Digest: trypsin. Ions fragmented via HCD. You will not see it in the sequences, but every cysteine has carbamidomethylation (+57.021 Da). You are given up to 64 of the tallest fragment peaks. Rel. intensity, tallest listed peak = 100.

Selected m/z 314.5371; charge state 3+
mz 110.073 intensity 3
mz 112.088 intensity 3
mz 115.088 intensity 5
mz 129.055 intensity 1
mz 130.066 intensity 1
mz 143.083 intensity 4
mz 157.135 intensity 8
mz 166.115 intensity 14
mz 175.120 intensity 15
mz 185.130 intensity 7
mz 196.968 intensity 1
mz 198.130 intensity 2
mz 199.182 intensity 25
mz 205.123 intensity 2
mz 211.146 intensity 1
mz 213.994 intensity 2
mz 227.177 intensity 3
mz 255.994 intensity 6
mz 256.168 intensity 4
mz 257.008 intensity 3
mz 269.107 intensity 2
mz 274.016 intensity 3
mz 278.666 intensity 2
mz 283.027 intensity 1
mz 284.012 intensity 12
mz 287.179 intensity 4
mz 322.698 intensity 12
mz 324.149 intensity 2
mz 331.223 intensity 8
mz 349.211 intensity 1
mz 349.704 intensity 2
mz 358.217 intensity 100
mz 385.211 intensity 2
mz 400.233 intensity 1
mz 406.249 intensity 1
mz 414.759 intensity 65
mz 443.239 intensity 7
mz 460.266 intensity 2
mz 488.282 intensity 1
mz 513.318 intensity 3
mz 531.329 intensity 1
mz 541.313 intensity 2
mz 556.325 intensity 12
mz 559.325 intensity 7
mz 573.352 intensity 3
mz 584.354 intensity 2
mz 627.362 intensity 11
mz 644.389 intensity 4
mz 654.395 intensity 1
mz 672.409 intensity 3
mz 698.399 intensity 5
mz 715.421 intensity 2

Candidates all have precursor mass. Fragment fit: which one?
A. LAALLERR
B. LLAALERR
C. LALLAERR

B
Matched b and y ion counts: 9 for A, 12 for B and 8 for C.

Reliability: high
What each peak is: y1 (175.120), y2 (331.223), y2^2+ (166.115), y3 (460.266), y4 (573.352), y4^2+ (287.179), y5 (644.389), y5^2+ (322.698), y6 (715.421), y6^2+ (358.217), y7^2+ (414.759), b2 (227.177), y3-17 (443.239), y4-17 (556.325), y4-17^2+ (278.666), y5-17 (627.362), y6-17 (698.399), y6-18^2+ (349.211), y6-17^2+ (349.704), y7-17^2+ (406.249), a2 (199.182), int. AA-28 (115.088), int. AA (143.083), int. LA-28 (157.135), int. LA (185.130), int. LAA (256.168), int. AALE (385.211), imm. R-17 (112.088)